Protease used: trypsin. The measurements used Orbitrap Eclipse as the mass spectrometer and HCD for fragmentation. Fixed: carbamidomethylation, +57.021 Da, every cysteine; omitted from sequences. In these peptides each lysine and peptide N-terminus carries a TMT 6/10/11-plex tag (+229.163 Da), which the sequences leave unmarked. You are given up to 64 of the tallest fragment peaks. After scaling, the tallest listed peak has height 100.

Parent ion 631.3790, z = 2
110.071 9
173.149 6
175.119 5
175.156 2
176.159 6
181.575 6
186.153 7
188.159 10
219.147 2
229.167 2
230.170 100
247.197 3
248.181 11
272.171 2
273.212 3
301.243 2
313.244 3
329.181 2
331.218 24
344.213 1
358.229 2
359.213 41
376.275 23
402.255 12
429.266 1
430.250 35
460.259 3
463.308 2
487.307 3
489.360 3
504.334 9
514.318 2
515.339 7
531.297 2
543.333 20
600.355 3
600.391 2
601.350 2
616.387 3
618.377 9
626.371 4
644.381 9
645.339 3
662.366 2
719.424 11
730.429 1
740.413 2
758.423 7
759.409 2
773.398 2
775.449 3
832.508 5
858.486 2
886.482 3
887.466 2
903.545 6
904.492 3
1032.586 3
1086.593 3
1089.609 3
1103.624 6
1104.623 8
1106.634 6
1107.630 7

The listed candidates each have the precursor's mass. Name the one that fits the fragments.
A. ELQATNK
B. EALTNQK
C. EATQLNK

B, sequence EALTNQK. b and y ions matched in the spectrum: 5 for A, 12 for B and 7 for C.

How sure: 0.99
Identified fragments: 230.170 cleaved tag, 329.181 int(LTN), 331.218 a1, 359.213 b1, 376.275 y1, 402.255 a2, 430.250 b2, 487.307 y2-NH3, 504.334 y2, 515.339 a3, 543.333 b3, 601.350 y3-NH3, 616.387 a4, 618.377 y3, 626.371 b4-H2O, 644.381 b4, 719.424 y4, 730.429 a5, 740.413 b5-H2O, 758.423 b5, 832.508 y5, 858.486 a6, 886.482 b6, 903.545 y6